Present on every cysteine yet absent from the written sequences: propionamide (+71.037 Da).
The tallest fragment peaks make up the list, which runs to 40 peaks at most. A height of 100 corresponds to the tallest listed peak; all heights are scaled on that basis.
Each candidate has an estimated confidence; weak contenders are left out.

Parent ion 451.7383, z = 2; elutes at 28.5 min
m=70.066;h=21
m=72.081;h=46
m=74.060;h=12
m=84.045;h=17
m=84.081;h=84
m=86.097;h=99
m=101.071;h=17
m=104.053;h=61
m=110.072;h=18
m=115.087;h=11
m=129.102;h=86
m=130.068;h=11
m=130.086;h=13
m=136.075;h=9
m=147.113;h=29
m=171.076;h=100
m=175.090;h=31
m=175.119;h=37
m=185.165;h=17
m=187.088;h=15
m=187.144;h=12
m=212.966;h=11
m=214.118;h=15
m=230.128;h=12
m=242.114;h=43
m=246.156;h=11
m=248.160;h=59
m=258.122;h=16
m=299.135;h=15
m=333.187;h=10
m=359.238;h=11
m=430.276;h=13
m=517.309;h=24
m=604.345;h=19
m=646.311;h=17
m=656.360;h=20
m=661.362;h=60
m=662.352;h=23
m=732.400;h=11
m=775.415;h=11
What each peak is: {"y1 +R": 175.119, "y2 +A": 246.156, "y3 +L": 359.238, "y4 +A": 430.276, "y5 +S": 517.309, "y6 +S": 604.345, "y7 +G": 661.362, "y8 +A": 732.400, "b2 +[+42.0106]-GA": 171.076, "b3 +A": 242.114, "b4 +G": 299.135, "a3": 214.118, "immonium L/I": 86.097}
Leading candidate: [+42.0106]-GAAGSSALAR - 0.99
Share of listed intensity explained: 40% | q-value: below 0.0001

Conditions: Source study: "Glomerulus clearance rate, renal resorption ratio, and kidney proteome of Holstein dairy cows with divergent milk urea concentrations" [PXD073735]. The sample was obtained from Bos taurus. Sample conditions: strain: German Holstein; material: kidney cortex and medulla; medium: total mixed ration, 15% crude protein. Enzymatic digestion was performed using trypsin. The instrument used was Q Exactive HF.